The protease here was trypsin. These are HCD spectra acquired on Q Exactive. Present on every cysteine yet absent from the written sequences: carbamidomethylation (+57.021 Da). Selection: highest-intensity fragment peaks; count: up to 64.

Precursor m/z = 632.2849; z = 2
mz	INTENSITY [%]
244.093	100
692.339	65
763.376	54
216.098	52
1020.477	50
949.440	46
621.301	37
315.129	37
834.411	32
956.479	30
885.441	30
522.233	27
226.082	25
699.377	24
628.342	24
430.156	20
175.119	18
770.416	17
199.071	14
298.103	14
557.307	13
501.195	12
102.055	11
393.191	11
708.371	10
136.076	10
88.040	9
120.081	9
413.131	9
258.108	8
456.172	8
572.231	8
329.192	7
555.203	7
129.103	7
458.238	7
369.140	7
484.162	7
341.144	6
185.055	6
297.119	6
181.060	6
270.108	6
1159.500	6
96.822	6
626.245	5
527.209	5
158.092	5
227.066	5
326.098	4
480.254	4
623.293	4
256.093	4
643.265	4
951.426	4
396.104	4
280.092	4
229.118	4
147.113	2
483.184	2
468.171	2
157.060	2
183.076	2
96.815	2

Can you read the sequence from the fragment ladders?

With m/z 632.2849 and charge 2+, the precursor has a neutral mass of 1262.555 Da.

The y ions, taken from the C-terminus, build up from water plus a proton (19.018):
y1 175.119: +156.101 = R
y3 393.191: +218.072 = perhaps A + M(+15.99), or M + S (order unknown)
y4 522.233: +129.042 = E
y5 621.301: +99.068 = V
y6 692.339: +71.038 = A
y7 763.376: +71.037 = A
y8 834.411: +71.035 = A
y9 949.440: +115.029 = D
y10 1020.477: +71.037 = A
The gap from the last y ion to the whole peptide (MH+) is 243.09, which corresponds to perhaps D + Q, or E + N, or G + W (order unknown)

Series: b; read from: N-terminus; start: a proton (1.007):
b2 244.093: +243.086 = perhaps D + Q, or E + N, or G + W (order unknown)
b3 315.129: +71.036 = A
b4 430.156: +115.027 = D
b5 501.195: +71.039 = A
b6 572.231: +71.036 = A
b7 643.265: +71.034 = A

Combined: <243.086>ADAAAVE<218.072>R. These steps give only the mass of each gap.

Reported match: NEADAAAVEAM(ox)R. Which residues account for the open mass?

243.086 Da is NE, whose residues add up to 243.086.
218.072 Da is AM(ox), whose residues add up to 218.073.
The peptide's calculated mass is 1262.556 Da.

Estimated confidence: 0.99
Assigned peaks: 88.040: Imm-D, 102.055: Imm-E, 158.092: y(1)-NH3, 175.119: y(1), 216.098: a(2), 226.082: b(2)-H2O, 227.066: b(2)-NH3, 229.118: internal VE, 244.093: b(2), 258.108: internal ADA, 297.119: b(3)-H2O, 298.103: b(3)-NH3, 315.129: b(3), 329.192: y(3)-CH4SO, 393.191: y(3), 413.131: b(4)-NH3, 430.156: b(4), 458.238: y(4)-CH4SO, 483.184: b(5)-H2O, 484.162: b(5)-NH3, 501.195: b(5), 522.233: y(4), 555.203: b(6)-NH3, 557.307: y(5)-CH4SO, 572.231: b(6), 621.301: y(5), 626.245: b(7)-NH3, 628.342: y(6)-CH4SO, 643.265: b(7), 692.339: y(6), 699.377: y(7)-CH4SO, 763.376: y(7), 770.416: y(8)-CH4SO, 834.411: y(8), 885.441: y(9)-CH4SO, 949.440: y(9), 956.479: y(10)-CH4SO, 1020.477: y(10)